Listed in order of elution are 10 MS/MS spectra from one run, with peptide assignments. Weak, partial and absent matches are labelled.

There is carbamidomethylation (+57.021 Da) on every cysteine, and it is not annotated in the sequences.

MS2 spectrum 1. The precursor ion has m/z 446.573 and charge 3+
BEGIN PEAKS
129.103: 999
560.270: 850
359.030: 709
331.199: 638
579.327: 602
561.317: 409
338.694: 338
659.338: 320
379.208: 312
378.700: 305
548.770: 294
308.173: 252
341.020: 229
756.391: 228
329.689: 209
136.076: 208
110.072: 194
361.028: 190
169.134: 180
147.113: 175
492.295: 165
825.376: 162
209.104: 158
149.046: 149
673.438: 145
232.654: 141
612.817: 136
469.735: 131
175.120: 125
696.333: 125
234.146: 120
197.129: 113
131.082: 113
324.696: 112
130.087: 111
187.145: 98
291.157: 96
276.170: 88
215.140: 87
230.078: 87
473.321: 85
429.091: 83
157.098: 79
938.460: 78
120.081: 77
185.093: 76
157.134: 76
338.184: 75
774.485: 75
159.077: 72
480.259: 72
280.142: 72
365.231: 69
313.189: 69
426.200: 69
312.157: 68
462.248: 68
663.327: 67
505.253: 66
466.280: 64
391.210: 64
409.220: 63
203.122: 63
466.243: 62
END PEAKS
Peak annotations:
110.072: imm H
129.103: y(1)-H2O
130.087: y(1)-NH3
147.113: y(1)
157.098: y(3)-H2O++
169.134: PV-CO internal
185.093: SP internal
197.129: PV internal
209.104: AH internal
230.078: DN internal
234.146: y(2)
280.142: AHA internal
308.173: b(3)
312.157: PVD internal
313.189: y(3)-H2O
329.689: b(7)-H2O++
331.199: y(3)
338.694: b(7)++
378.700: y(7)++
379.208: b(4)
409.220: HAIS internal
426.200: PVDN internal
492.295: b(5)
560.270: y(5)
561.317: b(6)-H2O
579.327: b(6)
659.338: y(6)
756.391: y(7)
Suggested sequence: VAHAISPVDNPSK at M+3
P(correct): 90%
Calculated monoisotopic mass: 1333.6990 Da; Explained intensity: 61%; Bonds covered: 9 of 12

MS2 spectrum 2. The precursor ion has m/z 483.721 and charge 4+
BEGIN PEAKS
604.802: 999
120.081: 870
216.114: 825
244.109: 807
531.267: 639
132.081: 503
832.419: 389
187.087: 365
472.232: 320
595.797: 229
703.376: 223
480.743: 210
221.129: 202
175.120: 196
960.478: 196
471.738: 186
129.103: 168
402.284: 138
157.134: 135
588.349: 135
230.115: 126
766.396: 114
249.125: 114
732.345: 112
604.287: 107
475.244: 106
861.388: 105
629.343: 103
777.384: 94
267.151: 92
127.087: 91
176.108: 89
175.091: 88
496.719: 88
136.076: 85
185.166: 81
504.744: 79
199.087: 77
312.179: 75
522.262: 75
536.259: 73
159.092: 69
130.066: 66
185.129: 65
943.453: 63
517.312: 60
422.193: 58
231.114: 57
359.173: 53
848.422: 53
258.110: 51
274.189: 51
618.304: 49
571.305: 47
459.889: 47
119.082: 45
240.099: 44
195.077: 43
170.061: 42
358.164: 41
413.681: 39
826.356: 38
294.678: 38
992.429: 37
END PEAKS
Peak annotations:
120.081: imm F
136.076: imm Y
175.120: y(1)
267.151: a(2)
312.179: y(2)
358.164: y(5)-NH3++
413.681: b(6)++
422.193: y(6)-H2O++
475.244: y(3)
496.719: y(7)++
604.287: y(4)
732.345: y(5)
826.356: b(6)
861.388: y(6)
992.429: y(7)
Suggested sequence: FFKENCLMEQEYHR at M+1
P(correct): 98%
Calculated monoisotopic mass: 1929.8502 Da; Explained intensity: 19%; Bonds covered: 8 of 13

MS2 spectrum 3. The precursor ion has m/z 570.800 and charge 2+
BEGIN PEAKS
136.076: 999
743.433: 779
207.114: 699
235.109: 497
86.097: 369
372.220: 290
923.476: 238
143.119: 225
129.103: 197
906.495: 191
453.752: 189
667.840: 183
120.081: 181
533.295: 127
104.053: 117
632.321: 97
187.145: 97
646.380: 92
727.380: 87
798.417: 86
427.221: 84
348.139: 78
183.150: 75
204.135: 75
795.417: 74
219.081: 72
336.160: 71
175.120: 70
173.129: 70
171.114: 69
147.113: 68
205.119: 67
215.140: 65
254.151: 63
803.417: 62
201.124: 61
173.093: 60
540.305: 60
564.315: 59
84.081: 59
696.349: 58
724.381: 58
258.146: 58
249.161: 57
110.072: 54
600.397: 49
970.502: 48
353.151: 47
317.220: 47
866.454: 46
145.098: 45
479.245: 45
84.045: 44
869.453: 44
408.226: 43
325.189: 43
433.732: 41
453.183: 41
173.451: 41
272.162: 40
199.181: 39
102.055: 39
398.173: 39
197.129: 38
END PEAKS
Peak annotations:
84.081: imm K-NH3
86.097: imm L/I
120.081: imm F
129.103: y(1)-H2O
136.076: imm Y
143.119: a(2)
147.113: y(1)
171.114: b(2)
204.135: y(2)
254.151: b(3)-H2O
272.162: b(3)
325.189: b(4)-H2O
408.226: y(4)
533.295: y(11)-H2O++
564.315: y(6)
727.380: y(7)
798.417: y(8)
869.453: y(9)
970.502: y(10)
Suggested sequence: GITAAYGVGFGK
P(correct): 85%
Calculated monoisotopic mass: 1139.5975 Da; Explained intensity: 35%; Bonds covered: 8 of 11

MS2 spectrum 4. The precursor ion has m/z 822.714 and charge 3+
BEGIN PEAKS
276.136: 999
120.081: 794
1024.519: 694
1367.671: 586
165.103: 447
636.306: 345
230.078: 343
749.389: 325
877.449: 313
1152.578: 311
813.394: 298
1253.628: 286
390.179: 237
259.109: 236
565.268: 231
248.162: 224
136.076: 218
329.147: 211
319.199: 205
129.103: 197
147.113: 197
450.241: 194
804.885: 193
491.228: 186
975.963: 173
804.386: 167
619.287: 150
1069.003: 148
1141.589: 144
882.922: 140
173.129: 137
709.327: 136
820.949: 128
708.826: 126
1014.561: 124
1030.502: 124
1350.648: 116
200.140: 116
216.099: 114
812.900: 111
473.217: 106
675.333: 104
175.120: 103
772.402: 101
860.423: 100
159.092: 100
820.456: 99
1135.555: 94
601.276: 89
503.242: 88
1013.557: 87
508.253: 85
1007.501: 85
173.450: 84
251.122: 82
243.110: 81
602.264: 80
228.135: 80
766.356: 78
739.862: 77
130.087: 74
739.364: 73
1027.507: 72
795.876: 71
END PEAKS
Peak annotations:
129.103: y(1)-H2O
130.087: y(1)-NH3
136.076: imm Y
147.113: y(1)
159.092: imm W
230.078: b(2)
329.147: b(3)
882.922: y(15)++
975.963: y(16)++
1027.507: y(9)-NH3
1069.003: y(17)++
1141.589: y(10)
Suggested sequence: DNVWWTTEEYPNDNKPVTEK at M+1
P(correct): 90%
Calculated monoisotopic mass: 2464.1183 Da; Explained intensity: 16%; Bonds covered: 6 of 19

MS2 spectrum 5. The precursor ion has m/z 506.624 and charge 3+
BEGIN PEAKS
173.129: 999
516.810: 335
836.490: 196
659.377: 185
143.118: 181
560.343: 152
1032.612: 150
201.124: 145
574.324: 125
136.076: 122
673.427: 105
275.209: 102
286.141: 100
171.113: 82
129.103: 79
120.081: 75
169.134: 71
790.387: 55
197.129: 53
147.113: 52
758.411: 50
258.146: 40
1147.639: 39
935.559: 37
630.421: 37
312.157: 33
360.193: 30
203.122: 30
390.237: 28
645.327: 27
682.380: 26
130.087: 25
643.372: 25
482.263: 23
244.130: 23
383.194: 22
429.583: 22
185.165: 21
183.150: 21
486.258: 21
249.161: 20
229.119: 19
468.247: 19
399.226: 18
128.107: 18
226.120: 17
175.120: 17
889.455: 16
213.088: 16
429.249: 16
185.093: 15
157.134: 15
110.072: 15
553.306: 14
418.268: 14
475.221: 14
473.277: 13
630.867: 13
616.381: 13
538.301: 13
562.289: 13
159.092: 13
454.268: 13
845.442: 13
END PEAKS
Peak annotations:
129.103: y(1)-H2O
130.087: y(1)-NH3
136.076: imm Y
143.118: LG-CO internal
147.113: y(1)
169.134: PV-CO internal
171.113: LG internal
173.129: a(2)
185.093: DP-CO internal
197.129: PV internal
201.124: b(2)
213.088: DP internal
229.119: LD internal
244.130: DK internal
258.146: b(3)
275.209: y(2)
286.141: GLD internal
312.157: DPV internal
360.193: PVY internal
383.194: GLDP internal
390.237: y(3)
399.226: LGLD internal
468.247: b(5)-H2O
473.277: PVYL internal
475.221: DPVY internal
486.258: b(5)
516.810: y(9)++
560.343: y(5)
574.324: y(10)++
630.867: y(11)++
659.377: y(12)++
673.427: y(6)
682.380: b(7)
836.490: y(7)
845.442: b(8)
935.559: y(8)
1032.612: y(9)
1147.639: y(10)
Suggested sequence: SLGLDPVYLGIDKK
P(correct): 75%

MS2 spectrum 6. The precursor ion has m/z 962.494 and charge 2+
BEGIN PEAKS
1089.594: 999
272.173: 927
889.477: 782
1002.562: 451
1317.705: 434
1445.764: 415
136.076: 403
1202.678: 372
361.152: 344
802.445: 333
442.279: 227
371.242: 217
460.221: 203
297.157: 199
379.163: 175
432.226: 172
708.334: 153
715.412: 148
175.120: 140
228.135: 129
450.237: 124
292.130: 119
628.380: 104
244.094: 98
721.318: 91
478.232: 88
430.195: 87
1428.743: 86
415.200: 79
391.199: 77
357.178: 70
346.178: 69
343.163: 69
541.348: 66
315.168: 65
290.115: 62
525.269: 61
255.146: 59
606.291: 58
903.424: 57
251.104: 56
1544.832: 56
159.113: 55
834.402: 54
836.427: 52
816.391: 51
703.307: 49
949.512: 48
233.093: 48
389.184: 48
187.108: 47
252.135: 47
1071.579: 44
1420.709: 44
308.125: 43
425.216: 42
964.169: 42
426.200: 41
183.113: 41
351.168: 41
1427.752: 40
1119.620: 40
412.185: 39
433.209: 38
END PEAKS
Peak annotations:
136.076: imm Y
159.113: SV-CO internal
175.120: y(1)
187.108: SV internal
228.135: VQ internal
233.093: YS-H2O internal
244.094: QD internal
251.104: YS internal
255.146: y(2)-NH3
272.173: y(2)
290.115: GYS-H2O internal
292.130: b(3)
297.157: SVQ-H2O internal
308.125: GYS internal
315.168: SVQ internal
343.163: VQD internal
351.168: a(4)
357.178: QDL internal
361.152: b(4)-H2O
371.242: y(3)
379.163: b(4)
430.195: SVQD internal
442.279: y(4)
450.237: a(5)
460.221: b(5)-H2O
478.232: b(5)
541.348: y(5)
606.291: b(6)
628.380: y(6)
703.307: b(7)-H2O
715.412: y(7)
721.318: b(7)
802.445: y(8)
816.391: b(8)-H2O
834.402: b(8)
889.477: y(9)
903.424: b(9)-H2O
1002.562: y(10)
1071.579: y(11)-H2O
1089.594: y(11)
1202.678: y(12)
1317.705: y(13)
1427.752: y(14)-H2O
1428.743: y(14)-NH3
1445.764: y(14)
1544.832: y(15)
Suggested sequence: AGYSVQDLSLSSSSVAVPR at M+1
P(correct): 99%
Calculated monoisotopic mass: 1921.9745 Da; Explained intensity: 89%; Bonds covered: 16 of 18

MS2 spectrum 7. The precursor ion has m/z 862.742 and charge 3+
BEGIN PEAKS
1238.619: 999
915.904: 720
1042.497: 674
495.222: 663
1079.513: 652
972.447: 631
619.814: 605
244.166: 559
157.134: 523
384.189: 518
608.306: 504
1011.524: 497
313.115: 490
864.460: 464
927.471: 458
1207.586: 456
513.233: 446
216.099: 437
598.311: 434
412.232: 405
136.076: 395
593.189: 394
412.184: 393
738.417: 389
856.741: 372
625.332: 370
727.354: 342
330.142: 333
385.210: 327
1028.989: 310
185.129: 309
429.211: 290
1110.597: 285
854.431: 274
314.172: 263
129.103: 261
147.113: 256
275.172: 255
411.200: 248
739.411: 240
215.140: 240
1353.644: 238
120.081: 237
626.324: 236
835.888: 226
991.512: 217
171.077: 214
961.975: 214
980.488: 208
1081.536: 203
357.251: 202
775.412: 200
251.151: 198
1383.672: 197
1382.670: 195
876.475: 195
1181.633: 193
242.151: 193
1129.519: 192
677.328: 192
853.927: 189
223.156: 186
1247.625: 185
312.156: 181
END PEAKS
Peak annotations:
120.081: imm F
136.076: imm Y
223.156: a(2)
251.151: b(2)
Suggested sequence: HIGIVGECNIQYAFNAETNDYR at M+2
P(correct): 30%

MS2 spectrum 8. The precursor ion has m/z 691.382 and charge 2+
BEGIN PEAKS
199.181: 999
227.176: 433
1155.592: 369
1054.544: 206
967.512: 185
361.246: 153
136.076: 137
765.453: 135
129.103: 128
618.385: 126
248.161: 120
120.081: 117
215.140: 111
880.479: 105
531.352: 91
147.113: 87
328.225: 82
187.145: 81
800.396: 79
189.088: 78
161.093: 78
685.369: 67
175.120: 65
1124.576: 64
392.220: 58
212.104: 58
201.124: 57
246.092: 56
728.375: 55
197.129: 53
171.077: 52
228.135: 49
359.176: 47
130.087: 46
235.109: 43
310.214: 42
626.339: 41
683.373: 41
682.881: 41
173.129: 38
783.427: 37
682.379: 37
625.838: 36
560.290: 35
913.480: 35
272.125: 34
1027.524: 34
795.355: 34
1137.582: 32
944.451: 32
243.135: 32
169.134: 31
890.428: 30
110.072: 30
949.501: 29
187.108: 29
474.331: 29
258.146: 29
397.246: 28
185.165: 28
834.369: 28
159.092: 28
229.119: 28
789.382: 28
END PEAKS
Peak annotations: none
Suggested sequence: no confident match

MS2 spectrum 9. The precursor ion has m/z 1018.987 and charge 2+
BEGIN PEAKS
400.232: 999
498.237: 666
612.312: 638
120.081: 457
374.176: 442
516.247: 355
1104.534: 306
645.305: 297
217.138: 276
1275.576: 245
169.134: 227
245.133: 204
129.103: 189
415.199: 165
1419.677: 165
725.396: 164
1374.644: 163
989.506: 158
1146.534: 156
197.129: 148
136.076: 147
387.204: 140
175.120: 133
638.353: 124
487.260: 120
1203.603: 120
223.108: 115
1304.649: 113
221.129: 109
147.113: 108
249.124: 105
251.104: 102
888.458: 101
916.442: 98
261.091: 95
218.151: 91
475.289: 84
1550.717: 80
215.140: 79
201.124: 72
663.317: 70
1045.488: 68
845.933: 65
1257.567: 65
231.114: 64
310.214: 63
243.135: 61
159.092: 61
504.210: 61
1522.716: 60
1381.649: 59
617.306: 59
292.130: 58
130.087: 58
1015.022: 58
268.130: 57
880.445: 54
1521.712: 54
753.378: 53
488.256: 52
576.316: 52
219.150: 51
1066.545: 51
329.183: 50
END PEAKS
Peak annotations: none
Suggested sequence: no reliable match

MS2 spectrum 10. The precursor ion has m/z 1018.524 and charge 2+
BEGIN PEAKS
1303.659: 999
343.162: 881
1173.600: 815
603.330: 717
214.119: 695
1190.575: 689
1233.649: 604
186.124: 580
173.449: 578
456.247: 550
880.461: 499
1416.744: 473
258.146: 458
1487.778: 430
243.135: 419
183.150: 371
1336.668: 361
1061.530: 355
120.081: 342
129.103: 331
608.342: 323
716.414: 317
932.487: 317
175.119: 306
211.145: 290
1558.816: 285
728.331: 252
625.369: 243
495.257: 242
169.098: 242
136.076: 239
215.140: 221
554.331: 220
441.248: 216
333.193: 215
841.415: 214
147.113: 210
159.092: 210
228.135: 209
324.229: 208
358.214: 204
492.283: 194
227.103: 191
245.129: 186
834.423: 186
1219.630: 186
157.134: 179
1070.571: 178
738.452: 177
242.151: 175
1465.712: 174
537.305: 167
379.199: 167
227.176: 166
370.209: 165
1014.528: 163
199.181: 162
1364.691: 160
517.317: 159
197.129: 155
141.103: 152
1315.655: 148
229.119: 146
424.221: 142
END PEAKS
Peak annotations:
129.103: y(1)-H2O
136.076: imm Y
147.113: y(1)
159.092: imm W
186.124: a(2)
214.119: b(2)
333.193: y(2)
343.162: b(3)
456.247: b(4)
517.317: y(4)
834.423: y(7)
1173.600: y(10)
1336.668: y(11)
1465.712: y(12)
Suggested sequence: NVELLEYPELGMEAIWK at M+2
P(correct): 99%
Calculated monoisotopic mass: 2033.0180 Da; Explained intensity: 28%; Bonds covered: 10 of 16

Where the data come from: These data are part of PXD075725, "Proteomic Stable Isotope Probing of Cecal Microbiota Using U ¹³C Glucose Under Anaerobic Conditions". The sample: organism: mouse cecal microbiota; treatment: 100% U-13C glucose labelling; medium: deoxygenated M9 medium with 0.3 g/L sodium thioglycolate; setting: anaerobic incubation. Digestion was done with trypsin. Data were collected with HCD fragmentation on Orbitrap Fusion Lumos.